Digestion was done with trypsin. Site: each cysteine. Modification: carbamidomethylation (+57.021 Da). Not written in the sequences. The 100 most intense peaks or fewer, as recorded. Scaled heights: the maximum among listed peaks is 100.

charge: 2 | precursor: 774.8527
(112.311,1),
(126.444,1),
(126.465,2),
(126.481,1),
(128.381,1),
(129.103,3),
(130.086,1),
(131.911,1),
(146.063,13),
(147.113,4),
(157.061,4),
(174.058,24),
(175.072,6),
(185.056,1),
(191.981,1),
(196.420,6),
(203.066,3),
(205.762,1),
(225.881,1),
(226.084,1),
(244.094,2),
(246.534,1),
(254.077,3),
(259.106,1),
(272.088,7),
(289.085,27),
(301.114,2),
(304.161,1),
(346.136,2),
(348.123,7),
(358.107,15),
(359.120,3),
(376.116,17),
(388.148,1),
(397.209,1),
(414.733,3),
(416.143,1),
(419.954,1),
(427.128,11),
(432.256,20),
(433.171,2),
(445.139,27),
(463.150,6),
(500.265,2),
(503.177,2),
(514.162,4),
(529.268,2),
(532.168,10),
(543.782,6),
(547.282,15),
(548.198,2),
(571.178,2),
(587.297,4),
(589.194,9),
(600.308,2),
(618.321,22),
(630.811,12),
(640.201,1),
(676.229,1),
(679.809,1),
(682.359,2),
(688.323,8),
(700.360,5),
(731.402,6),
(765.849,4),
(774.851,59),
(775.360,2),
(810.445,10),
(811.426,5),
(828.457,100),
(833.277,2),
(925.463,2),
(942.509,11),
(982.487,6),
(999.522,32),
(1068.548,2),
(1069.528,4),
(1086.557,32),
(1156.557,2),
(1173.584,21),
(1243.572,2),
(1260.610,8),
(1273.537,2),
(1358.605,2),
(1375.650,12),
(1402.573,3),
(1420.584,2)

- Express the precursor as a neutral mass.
  The neutral mass is 1547.691 Da, from (m/z − 1.00728) × 2.

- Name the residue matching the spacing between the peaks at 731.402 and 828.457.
  The gap comes to 97.055. The residue that fits is proline (P), residue mass 97.053.

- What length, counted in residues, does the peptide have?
  Length: 14 residues.

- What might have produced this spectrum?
  (+42.01)-MDSSSGNPLADREK (secure, 99%)

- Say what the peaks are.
  129.103,y(1)-H2O
130.086,y(1)-NH3
146.063,a(1)
147.113,y(1)
157.061,internal SS-H2O
174.058,b(1)
175.072,internal SS
185.056,internal DS-H2O
203.066,internal DS
289.085,b(2)
346.136,internal SSGN
348.123,a(3)
358.107,b(3)-H2O
376.116,b(3)
397.209,internal PLAD
414.733,y(7)++
432.256,y(3)
445.139,b(4)-H2O
463.150,b(4)
500.265,y(9)++
529.268,y(4)-H2O
532.168,b(5)-H2O
543.782,y(10)++
547.282,y(4)
587.297,y(11)++
589.194,b(6)-H2O
600.308,y(5)-H2O
618.321,y(5)
630.811,y(12)++
679.809,y(13)-NH3++
688.323,y(13)++
731.402,y(6)
765.849,p-H2O++
774.851,p++
775.360,p++ isotope
810.445,y(7)-H2O
811.426,y(7)-NH3
828.457,y(7)
925.463,y(8)-NH3
942.509,y(8)
982.487,y(9)-NH3
999.522,y(9)
1068.548,y(10)-H2O
1069.528,y(10)-NH3
1086.557,y(10)
1156.557,y(11)-NH3
1173.584,y(11)
1260.610,y(12)
1273.537,b(12)
1358.605,y(13)-NH3
1375.650,y(13)

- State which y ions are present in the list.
  y1, y3, y4, y5, y6, y7, y8, y9, y10, y11, y12 and y13.